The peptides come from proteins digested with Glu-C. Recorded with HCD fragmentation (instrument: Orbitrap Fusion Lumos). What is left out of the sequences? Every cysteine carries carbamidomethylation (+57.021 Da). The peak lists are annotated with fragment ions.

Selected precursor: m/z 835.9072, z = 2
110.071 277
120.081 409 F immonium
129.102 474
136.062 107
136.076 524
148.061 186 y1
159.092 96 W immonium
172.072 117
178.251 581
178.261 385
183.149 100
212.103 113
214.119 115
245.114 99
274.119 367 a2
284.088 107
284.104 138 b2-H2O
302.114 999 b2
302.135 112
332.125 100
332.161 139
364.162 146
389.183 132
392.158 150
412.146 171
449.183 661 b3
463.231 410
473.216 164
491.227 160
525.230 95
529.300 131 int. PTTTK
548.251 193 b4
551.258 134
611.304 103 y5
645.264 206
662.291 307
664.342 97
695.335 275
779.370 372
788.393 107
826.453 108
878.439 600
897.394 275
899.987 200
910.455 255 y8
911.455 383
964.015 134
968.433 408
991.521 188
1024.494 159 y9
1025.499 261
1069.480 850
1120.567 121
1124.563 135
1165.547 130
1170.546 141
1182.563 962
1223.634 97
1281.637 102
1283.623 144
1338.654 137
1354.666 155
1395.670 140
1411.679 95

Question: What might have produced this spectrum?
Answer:
- DWFVVNPTTTKSFE (0.99)

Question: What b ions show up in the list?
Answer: b2, b3 and b4.

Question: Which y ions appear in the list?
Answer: y1, y5, y8 and y9.

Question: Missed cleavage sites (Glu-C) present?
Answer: The peptide contains none.

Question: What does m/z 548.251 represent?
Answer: That peak, m/z 548.251, is b4: the first 4 residues (DWFV), charge 1+.